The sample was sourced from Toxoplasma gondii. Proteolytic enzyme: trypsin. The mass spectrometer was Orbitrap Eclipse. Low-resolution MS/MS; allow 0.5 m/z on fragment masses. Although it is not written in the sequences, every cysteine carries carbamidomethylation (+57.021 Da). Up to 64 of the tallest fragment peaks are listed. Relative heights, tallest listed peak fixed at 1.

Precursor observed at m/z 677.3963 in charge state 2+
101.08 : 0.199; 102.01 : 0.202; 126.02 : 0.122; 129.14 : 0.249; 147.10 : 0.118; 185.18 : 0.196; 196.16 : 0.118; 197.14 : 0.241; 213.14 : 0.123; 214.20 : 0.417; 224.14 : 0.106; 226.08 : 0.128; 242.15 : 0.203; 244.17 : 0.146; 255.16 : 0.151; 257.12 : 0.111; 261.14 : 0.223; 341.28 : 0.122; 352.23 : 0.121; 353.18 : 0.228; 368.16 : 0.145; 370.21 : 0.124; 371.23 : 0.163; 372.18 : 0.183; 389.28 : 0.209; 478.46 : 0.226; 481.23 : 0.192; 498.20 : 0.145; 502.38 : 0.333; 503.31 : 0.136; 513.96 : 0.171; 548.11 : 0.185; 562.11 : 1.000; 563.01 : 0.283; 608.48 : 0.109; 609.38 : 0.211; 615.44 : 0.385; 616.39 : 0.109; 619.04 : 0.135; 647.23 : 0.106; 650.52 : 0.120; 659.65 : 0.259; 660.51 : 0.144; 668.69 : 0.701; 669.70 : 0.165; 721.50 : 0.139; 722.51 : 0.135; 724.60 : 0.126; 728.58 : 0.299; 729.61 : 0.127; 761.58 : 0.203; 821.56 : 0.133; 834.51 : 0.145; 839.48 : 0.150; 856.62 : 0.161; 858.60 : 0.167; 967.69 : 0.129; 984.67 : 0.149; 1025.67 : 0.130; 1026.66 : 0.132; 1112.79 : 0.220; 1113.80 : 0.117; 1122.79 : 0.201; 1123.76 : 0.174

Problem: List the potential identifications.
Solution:
  QIQQQILLQNK (confidence 0.99)

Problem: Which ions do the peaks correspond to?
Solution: 147.10 (y1), 261.14 (y2), 389.28 (y3), 502.38 (y4), 615.44 (y5), 728.58 (y6), 856.62 (y7), 984.67 (y8), 1112.79 (y9), 242.15 (b2), 370.21 (b3), 498.20 (b4), 129.14 (y1-H2O), 244.17 (y2-NH3), 371.23 (y3-H2O), 372.18 (y3-NH3), 224.14 (b2-H2O), 352.23 (b3-H2O), 353.18 (b3-NH3), 481.23 (b4-NH3), 609.38 (b5-NH3), 721.50 (b6-H2O), 834.51 (b7-H2O), 101.08 (a1), 214.20 (a2), 668.69 (parent-H2O 2+), 503.31 (y4 M+1), 616.39 (y5 M+1), 729.61 (y6 M+1), 1113.80 (y9 M+1)

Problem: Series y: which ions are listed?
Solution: y1, y2, y3, y4, y5, y6, y7, y8 and y9.

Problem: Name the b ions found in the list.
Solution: b2, b3 and b4.